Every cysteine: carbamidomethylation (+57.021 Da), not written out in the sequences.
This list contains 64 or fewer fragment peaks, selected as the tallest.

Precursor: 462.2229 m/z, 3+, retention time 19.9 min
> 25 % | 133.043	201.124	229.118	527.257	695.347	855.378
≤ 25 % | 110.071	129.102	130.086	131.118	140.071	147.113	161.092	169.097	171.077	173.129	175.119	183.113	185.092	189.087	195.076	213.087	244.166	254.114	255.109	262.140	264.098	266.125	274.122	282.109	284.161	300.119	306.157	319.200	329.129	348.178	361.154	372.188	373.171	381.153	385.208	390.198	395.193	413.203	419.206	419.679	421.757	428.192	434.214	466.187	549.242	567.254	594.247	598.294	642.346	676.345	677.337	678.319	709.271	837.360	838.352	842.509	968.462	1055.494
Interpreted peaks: 695.35 y6, 201.12 a2, 855.38 y7, 527.26 y4, 229.12 b2, 133.04 imm(C(cam)), 428.19 y7^2, 549.24 internal PAHQD, 129.10 y1-H2O, 189.09 internal TS, 266.13 internal HQ, 161.09 internal TS-CO, 598.29 y5, 147.11 y1, 373.17 y3-NH3, 838.35 y7-NH3, 434.21 internal PAHQ, 110.07 imm(H), 306.16 internal PAH, 677.34 y6-H2O, 130.09 y1-NH3, 968.46 y8, 390.20 y3, 274.12 internal LC, 1055.49 y9, 678.32 y6-NH3, 372.19 y3-H2O, 348.18 y6^2, 381.15 internal HQD, 262.14 y2, 466.19 internal CPAH, 171.08 internal TS-H2O, 837.36 y7-H2O, 419.68 y7-NH3^2, 361.15 internal SLC, 329.13 internal CPA, 169.10 internal PA
Call: VQ(deam)TSLCPAHQDK
Reliability: 0.99
Lower-ranked matches: n/a
Mods: deamidation on Q2; Chemical formula: C57H93N17O21S; Backbone bonds with an ion: 10 of 11; Source protein: Semenogelin-1 (SEMG1, P04279); Protein positions: 234-245; Protein's organism: Homo sapiens; Neutral mass: 1383.647 Da; Order not shown by the fragments: V1-Q2

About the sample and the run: The analysed material came from Homo sapiens. Sample details: clinical group: histologically normal; time: adult; material: prostate; extract: basic reversed-phase peptide fractionation; method: basic reversed-phase fractionation, LTQ Orbitrap Elite; fraction: 19. enzyme=trypsin. The spectra were recorded with HCD fragmentation.